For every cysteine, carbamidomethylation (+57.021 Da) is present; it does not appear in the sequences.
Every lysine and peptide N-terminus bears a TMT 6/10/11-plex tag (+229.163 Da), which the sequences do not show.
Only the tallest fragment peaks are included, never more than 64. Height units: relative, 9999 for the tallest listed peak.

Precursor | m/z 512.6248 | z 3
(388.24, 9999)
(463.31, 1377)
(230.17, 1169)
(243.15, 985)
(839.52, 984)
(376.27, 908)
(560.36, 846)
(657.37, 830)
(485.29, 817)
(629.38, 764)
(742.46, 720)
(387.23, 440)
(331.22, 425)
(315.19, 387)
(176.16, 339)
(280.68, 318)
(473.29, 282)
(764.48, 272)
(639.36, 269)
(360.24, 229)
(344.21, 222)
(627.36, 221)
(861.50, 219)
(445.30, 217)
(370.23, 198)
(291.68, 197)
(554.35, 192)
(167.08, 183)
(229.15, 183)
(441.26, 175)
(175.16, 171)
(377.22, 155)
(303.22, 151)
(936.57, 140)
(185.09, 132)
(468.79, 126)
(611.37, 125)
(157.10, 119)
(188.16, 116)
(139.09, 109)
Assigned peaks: {"331.22": "b1", "388.24": "b2", "485.29": "b3", "370.23": "b2-H2O", "303.22": "a1", "360.24": "a2", "157.10": "int. PS-CO", "167.08": "int. PS-H2O", "185.09": "int. PS", "230.17": "tag ion"}
ID: TGPPPREGPSRR [high]
Calculated mass: 1534.8531 Da | Mass error: -0.4 ppm | Explained intensity: 52% | Taxon: Homo sapiens | Precursor neutral mass: 1534.853 Da | Order not fixed by the main ion series: P4-R12

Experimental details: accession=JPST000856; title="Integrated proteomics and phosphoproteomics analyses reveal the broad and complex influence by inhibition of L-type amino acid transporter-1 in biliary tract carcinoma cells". The sample was taken from Homo sapiens. The sample: strain: KKU-100; material: biliary tract cancer cells; extract: IMAC phosphopeptide enrichment. Enzymatic digestion was performed using trypsin. Acquisition instrument: Q Exactive.